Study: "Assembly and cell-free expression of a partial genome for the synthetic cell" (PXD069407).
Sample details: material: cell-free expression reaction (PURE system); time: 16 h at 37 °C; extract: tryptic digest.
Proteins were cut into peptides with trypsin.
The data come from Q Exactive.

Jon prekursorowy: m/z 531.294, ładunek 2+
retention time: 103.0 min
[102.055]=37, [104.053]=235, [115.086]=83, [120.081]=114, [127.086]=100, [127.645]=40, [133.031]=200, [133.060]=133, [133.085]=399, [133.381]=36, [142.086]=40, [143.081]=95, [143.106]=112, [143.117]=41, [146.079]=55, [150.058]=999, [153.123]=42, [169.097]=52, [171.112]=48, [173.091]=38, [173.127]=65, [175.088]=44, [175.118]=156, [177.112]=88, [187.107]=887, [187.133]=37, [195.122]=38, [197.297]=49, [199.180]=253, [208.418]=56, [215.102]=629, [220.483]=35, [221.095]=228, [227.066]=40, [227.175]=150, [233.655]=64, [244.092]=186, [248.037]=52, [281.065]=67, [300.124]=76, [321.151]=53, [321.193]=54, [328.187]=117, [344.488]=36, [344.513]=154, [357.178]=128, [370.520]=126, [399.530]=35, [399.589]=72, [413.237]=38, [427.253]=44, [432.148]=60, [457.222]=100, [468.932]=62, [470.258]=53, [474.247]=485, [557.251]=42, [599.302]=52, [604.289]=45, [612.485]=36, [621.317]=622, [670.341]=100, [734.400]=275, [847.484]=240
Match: DVILFPAMR
Conf.: 0.99
Runners-up: none
Formula: C49H80N12O12S | Matched intensity: 48% | Backbone bonds with an ion: 5 of 8 | Measured neutral mass: 1060.573 Da | Residues the ladder does not order: D1-V2, P6-M8
Peak labels:
immonium M: 104.053
immonium F: 120.081
int PA: 169.097
y1: 175.118
a2: 187.107
int IL-CO: 199.180
b2: 215.102
int IL: 227.175
b3: 328.187
y4-NH3: 457.222
y4: 474.247
y5-NH3: 604.289
y5: 621.317
y6: 734.400
y7: 847.484